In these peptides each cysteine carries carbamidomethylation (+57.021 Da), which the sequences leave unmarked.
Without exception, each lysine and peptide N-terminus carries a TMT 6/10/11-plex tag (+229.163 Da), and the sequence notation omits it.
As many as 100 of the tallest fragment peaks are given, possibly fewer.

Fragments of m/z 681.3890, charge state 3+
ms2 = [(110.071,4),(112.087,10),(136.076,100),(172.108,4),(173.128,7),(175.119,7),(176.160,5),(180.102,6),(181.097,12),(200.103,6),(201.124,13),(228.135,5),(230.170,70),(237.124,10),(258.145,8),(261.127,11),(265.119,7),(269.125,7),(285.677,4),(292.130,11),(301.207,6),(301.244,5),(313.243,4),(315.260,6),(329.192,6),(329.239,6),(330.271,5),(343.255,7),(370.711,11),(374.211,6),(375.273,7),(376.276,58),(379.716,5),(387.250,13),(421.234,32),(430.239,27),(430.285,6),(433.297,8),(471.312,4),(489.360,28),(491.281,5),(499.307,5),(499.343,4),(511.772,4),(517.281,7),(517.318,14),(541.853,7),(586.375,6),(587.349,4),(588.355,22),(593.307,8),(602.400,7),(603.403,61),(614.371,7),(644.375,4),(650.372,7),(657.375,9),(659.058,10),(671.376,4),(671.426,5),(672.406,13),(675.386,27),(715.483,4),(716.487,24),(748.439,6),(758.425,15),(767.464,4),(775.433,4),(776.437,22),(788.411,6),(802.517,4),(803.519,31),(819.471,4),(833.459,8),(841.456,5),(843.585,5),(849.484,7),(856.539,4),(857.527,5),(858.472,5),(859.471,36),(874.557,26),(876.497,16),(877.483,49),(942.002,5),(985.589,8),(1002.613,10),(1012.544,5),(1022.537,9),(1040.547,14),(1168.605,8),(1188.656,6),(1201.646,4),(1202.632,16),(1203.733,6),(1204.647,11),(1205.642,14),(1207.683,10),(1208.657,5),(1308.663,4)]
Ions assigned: y1 +K 376.276, y2 +L 489.360, y3 +N 603.403, y4 +L 716.487, y5 +S 803.519, y6 +A 874.557, y7 +Q 1002.613, b2 +SL 430.285, b3 +S 517.318, b4 +A 588.355, b5 +S 675.386, b6 +T 776.437, b7 +T 877.483, b8 +Y 1040.547, b9 +Q 1168.605, y3-NH3 586.375, y6-H2O 856.539, y6-NH3 857.527, y7-NH3 985.589, b3-H2O 499.307, b5-H2O 657.375, b6-H2O 758.425, b7-H2O 859.471, b8-H2O 1022.537, b11-H2O 1308.663, a6 748.439, a7 849.484, a8 1012.544, QA-CO internal 172.108, LS-CO internal 173.128, QA internal 200.103, LS internal 201.124, LN internal 228.135, TY-CO internal 237.124, TY internal 265.119, YQ internal 292.130, imm Y 136.076, cleaved tag 230.170
Peptide candidates: {"SLSASTTYQASLNLK": "near certain"}
Modified residues: only the fixed ones
Calculated mass: 2041.1461 Da
Neutral mass: 2041.145 Da
Stretches of unproven order: S1-L2

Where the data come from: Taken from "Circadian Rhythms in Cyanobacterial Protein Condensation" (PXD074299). Species sampled: Synechococcus elongatus PCC 7942 = FACHB-805. Conditions of this sample: strain: PCC 7942; time: dusk; extract: insoluble pellet fraction. Enzymatic digestion was performed using trypsin. Fragmentation was carried out by HCD, with Orbitrap Fusion Lumos as the instrument.